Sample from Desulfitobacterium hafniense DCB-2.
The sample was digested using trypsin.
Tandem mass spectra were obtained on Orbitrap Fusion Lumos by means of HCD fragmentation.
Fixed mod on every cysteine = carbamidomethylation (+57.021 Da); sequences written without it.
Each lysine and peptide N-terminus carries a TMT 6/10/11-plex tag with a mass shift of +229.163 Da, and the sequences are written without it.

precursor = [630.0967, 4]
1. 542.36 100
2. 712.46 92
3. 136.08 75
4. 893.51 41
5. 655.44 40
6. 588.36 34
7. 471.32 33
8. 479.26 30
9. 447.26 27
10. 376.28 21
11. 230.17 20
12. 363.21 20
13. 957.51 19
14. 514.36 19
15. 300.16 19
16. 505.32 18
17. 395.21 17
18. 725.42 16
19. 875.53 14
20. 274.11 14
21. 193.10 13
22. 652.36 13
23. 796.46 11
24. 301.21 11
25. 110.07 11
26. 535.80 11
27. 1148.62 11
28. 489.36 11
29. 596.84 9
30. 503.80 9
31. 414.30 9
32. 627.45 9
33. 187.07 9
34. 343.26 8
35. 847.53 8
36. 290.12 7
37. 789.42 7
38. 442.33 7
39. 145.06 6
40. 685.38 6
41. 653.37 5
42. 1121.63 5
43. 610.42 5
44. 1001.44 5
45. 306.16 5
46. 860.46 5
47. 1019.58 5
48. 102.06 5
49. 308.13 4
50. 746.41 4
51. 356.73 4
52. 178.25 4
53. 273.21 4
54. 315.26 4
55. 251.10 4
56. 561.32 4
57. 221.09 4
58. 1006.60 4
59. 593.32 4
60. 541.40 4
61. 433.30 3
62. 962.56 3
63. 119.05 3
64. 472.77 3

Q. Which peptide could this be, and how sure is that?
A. {"ALGAIGYSGELADLPAHM[Oxidation]EK": "99%"}

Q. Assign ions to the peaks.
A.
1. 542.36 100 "b4+"
2. 712.46 92 "b6+"
3. 136.08 75 "immonium Y"
4. 893.51 41 "y6-CH4SO+"
5. 655.44 40 "b5+"
6. 588.36 34 "y3-CH4SO+"
7. 471.32 33 "b3+"
8. 479.26 30 "y6++"
9. 447.26 27 "y6-CH4SO++"
10. 376.28 21 "y1+"
11. 230.17 20 "whole tag"
12. 363.21 20 "y4-CH4SO++"
13. 957.51 19 "y6+"
14. 514.36 19 "a4+"
15. 300.16 19 "int(GEL)"
16. 505.32 18 "y2+"
17. 395.21 17 "y4++"
18. 725.42 16 "y4-CH4SO+"
19. 875.53 14 "b7+"
20. 274.11 14 "int(SGE)"
21. 193.10 13 "int(GY-CO)"
22. 652.36 13 "y3+"
23. 796.46 11 "y5-CH4SO+"
24. 301.21 11 "b1+"
25. 110.07 11 "immonium H"
26. 535.80 11 "y7++"
27. 1148.62 11 "b10+"
28. 489.36 11 "none"
29. 596.84 9 "none"
30. 503.80 9 "y7-CH4SO++"
31. 414.30 9 "b2+"
32. 627.45 9 "a5+"
33. 187.07 9 "int(GE)"
34. 343.26 8 "none"
35. 847.53 8 "a7+"
36. 290.12 7 "int(GYS-H2O)"
37. 789.42 7 "y4+"
38. 442.33 7 "none"
39. 145.06 6 "int(SG)"
40. 685.38 6 "y10++"
41. 653.37 5 "y10-CH4SO++"
42. 1121.63 5 "y8-CH4SO+"
43. 610.42 5 "none"
44. 1001.44 5 "none"
45. 306.16 5 "int(PAH)"
46. 860.46 5 "y5+"
47. 1019.58 5 "b9+"
48. 102.06 5 "immonium E"
49. 308.13 4 "int(GYS)"
50. 746.41 4 "none"
51. 356.73 4 "none"
52. 178.25 4 "none"
53. 273.21 4 "a1+"
54. 315.26 4 "none"
55. 251.10 4 "int(YS)"
56. 561.32 4 "y8-CH4SO++"
57. 221.09 4 "int(GY)"
58. 1006.60 4 "y7-CH4SO+"
59. 593.32 4 "y8++"
60. 541.40 4 "none"
61. 433.30 3 "none"
62. 962.56 3 "b8+"
63. 119.05 3 "none"
64. 472.77 3 "none"

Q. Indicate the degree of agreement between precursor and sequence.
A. A theoretical m/z of 630.0910 puts the error at +9.0 ppm.

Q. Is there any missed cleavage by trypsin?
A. No missed sites.

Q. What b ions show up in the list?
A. b1, b2, b3, b4, b5, b6, b7, b8, b9 and b10.